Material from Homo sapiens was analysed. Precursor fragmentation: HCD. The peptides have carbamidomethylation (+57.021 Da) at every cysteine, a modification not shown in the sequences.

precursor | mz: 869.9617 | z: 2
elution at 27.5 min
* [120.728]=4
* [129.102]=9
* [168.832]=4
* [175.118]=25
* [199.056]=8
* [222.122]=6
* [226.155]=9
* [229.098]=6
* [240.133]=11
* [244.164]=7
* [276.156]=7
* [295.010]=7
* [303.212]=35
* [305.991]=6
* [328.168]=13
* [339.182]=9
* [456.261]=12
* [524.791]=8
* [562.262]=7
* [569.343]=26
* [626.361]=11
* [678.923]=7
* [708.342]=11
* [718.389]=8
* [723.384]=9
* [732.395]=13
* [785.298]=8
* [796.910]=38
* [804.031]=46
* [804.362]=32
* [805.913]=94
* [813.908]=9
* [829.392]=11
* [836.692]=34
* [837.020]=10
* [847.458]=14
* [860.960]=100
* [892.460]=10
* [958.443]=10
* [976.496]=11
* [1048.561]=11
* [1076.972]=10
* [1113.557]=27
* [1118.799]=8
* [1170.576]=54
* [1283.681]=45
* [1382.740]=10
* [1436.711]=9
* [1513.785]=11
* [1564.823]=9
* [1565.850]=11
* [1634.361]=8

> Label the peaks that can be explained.
- y9, 847.46
- y10, 976.50
- y11, 1113.56
- y12, 1170.58
- y13, 1283.68
- y14, 1382.74
- y15, 1513.79
- y16++, 805.91
- b2, 226.16
- b4, 456.26
- b5, 569.34
- b6, 626.36
- b8, 892.46
- b14, 1436.71
- b15, 1564.82
- y16-H2O++, 796.91
- b3-H2O, 339.18
- prec-H2O++, 860.96
- internal-PMV, 328.17

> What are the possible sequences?
#1 KPMVLGHEASGTVEKVG (confidence 0.99)

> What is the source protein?
Sorbitol dehydrogenase (SORD, Q00796), residues 64 to 80.

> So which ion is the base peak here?
The identity of the m/z 860.960 peak is prec-H2O++: the whole peptide after loss of water.